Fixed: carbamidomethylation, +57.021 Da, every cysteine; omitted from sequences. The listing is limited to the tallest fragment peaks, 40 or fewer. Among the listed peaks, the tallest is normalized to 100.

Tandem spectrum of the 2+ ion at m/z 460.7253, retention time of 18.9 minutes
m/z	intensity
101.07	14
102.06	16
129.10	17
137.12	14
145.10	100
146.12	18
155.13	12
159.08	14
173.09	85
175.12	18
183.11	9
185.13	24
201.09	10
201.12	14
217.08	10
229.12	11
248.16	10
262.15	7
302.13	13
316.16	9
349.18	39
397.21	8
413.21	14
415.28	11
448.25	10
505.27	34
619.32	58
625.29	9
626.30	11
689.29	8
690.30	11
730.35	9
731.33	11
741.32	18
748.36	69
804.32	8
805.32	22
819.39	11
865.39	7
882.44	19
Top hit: TAENGVSSR 99%
Mods: none; Monoisotopic mass: 919.4359 Da; Precursor mass error: +0.1 ppm; Share of listed intensity explained: 60%; From protein: N-alpha-acetyltransferase 25, NatB auxiliary subunit (NAA25, Q14CX7); Location: 715-723; Taxon: Homo sapiens; Neutral mass: 919.436 Da
Fragment annotation: 102.06 (imm. E), 145.10 (a2), 173.09 (b2), 175.12 (y1), 201.09 (AE internal), 262.15 (y2), 302.13 (b3), 349.18 (y3), 448.25 (y4), 505.27 (y5), 619.32 (y6), 730.35 (y7-H2O), 731.33 (y7-NH3), 748.36 (y7), 819.39 (y8)

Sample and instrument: The sample is from Homo sapiens. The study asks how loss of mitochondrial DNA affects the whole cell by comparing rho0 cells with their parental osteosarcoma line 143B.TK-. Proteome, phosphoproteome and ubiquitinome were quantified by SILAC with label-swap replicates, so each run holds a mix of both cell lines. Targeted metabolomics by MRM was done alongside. Cleavage enzyme: trypsin. These are HCD spectra.